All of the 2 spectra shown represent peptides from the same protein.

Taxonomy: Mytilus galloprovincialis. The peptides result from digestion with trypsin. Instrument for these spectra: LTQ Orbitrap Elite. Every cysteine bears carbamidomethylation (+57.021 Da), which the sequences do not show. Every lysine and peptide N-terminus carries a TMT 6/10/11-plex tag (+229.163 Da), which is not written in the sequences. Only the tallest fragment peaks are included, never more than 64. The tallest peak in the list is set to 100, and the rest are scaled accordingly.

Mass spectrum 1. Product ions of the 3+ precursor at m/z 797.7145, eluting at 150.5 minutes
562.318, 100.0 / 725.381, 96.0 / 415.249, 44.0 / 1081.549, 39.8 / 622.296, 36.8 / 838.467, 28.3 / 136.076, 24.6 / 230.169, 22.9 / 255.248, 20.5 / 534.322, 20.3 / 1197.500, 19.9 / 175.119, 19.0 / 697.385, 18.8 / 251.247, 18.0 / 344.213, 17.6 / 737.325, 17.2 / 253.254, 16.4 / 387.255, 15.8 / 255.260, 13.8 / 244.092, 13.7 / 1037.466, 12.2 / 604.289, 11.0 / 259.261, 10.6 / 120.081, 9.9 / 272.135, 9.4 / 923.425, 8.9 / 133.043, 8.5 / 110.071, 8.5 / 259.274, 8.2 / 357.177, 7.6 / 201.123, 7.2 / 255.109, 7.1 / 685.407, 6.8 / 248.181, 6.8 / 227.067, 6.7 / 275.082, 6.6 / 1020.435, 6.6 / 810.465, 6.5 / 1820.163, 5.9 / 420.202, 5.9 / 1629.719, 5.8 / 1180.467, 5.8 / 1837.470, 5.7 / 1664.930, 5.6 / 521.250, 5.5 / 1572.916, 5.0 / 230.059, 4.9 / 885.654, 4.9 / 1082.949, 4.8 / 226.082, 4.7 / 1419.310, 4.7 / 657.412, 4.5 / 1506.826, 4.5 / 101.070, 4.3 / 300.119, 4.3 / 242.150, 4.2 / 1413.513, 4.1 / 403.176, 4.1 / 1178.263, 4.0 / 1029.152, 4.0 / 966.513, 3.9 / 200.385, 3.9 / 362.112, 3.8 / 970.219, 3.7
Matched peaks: y1+ +R (175.119), y3+ +MN (420.202), y4+ +T (521.250), y5+ +T (622.296), y6+ +D (737.325), y8+ +SV (923.425), y9+ +N (1037.466), y10+ +C (1197.500), b1+ +N (344.213), b2+ +A (415.249), b3+ +F (562.318), b4+ +Y (725.381), b5+ +L (838.467), b7+ +QD (1081.549), y2-NH3+ (272.135), y3-NH3+ (403.176), y5-H2O+ (604.289), y9-NH3+ (1020.435), y10-NH3+ (1180.467), a2+ (387.255), a3+ (534.322), a4+ (697.385), a5+ (810.465), int LQ (242.150), int QD (244.092), int CN (275.082), int LQD (357.177), int CNS (362.112), imm(Q) (101.070), imm(F) (120.081), imm(C(cam)) (133.043), imm(Y) (136.076), whole tag (230.169)
Putative IDs:
1) NAFYLQDICNSVDTTMNR, probability 0.99

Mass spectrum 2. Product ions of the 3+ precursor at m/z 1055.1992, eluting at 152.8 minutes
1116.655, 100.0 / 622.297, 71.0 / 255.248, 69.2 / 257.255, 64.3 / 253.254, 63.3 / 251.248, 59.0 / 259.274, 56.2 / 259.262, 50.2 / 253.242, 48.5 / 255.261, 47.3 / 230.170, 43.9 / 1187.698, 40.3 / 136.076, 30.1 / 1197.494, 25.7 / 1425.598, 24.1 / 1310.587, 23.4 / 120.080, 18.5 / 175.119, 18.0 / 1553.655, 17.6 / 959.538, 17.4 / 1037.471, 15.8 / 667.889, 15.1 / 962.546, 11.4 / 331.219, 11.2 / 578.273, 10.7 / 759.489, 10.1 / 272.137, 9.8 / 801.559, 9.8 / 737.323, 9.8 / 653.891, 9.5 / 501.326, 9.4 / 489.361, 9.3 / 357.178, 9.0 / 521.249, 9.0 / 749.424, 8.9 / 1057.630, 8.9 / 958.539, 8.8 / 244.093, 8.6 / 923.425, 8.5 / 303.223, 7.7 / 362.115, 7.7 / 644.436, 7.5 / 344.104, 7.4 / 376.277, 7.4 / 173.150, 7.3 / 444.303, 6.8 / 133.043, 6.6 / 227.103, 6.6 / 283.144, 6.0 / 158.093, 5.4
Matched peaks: y1+ +R (175.119), y4+ +TMN (521.249), y5+ +T (622.297), y6+ +D (737.323), y8+ +SV (923.425), y9+ +N (1037.471), y10+ +C (1197.494), y11+ +I (1310.587), y12+ +D (1425.598), y13+ +Q (1553.655), b1+ +T (331.219), b2+ +L (444.303), b3+ +K (801.559), b5++ +AE (501.326), b6+ +N(deam) (1116.655), b7+ +A (1187.698), b8++ +F (667.889), b9++ +Y (749.424), y1-NH3+ (158.093), y2-NH3+ (272.137), a1+ (303.223), int QD (244.093), int CNS-H2O (344.104), int LQD (357.178), int CNS (362.115), imm(F) (120.080), imm(C(cam)) (133.043), imm(Y) (136.076), whole tag (230.170)
Putative IDs:
1) TLKAEN(deam)AFYLQDICNSVDTTMNR, probability 0.98

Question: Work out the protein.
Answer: VWFD domain-containing protein (MGAL_10B092382A, A0A8B6HNF8).